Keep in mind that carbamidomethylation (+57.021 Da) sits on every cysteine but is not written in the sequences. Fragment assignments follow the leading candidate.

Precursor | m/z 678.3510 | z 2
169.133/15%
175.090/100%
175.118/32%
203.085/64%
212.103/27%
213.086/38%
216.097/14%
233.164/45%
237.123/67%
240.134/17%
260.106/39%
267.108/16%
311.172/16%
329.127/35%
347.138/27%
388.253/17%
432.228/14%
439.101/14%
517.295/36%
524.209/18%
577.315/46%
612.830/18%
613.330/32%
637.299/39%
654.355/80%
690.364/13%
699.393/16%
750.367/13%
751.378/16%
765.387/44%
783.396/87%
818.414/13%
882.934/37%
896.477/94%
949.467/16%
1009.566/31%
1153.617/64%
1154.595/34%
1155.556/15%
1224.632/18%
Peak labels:
- 175.09: a2
- 896.48: y7
- 783.40: y6
- 654.36: y5
- 203.09: b2
- 1153.62: y10
- 577.32: y10++
- 765.39: y6-H2O
- 260.11: b3
- 517.30: y4
- 329.13: b4-H2O
- 1009.57: y8
- 347.14: b4
- 612.83: y11++
- 524.21: internal EHEQ
- 388.25: y3
- 267.11: internal EH
- 216.10: internal AGS
Rank 1: MAGSLIEHEQIK (confident, 99%)
Modifications: none; Chemical formula: C58H98N16O19S; Mass error: -3.0 ppm; Share of listed intensity explained: 60%; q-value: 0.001; Taxon: Ruegeria pomeroyi; Measured neutral mass: 1354.687 Da

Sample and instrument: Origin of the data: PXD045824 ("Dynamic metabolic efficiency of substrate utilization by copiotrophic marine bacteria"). Organisms in this study: Alteromonas macleodii and Ruegeria pomeroyi DSS-3. The sample: strain: DSS-3; material: cells; medium: acetate. enzyme=trypsin. Recorded on Orbitrap Fusion.